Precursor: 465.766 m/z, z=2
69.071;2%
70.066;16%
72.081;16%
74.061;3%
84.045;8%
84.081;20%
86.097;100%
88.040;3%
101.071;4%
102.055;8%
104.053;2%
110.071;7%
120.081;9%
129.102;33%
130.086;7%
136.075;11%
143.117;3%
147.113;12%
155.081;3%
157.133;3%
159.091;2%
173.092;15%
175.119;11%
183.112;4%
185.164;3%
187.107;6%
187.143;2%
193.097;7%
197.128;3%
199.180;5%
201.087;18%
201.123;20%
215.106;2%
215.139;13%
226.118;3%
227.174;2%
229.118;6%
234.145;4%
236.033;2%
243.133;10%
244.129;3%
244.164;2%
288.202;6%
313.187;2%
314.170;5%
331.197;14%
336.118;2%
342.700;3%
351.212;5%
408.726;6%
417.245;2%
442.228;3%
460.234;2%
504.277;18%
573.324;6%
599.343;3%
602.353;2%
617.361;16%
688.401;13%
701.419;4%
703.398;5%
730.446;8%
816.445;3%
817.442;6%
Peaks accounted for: 84.045 -> imm E-H2O | 86.097 -> imm L/I | 102.055 -> imm E | 175.119 -> y1 | 215.139 -> a2 | 243.133 -> b2 | 244.129 -> y4-NH3++ | 314.170 -> b3 | 417.245 -> y3 | 504.277 -> y4 | 617.361 -> y5 | 688.401 -> y6 | 817.442 -> y7
Candidate sequences:
- IEALSIER, probability 55%
- AEIISEIR, probability 25%
- IEALSLER, probability 15%

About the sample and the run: The study covers Homo sapiens and Mus musculus. Digestion enzyme: trypsin. Data acquired on Q Exactive.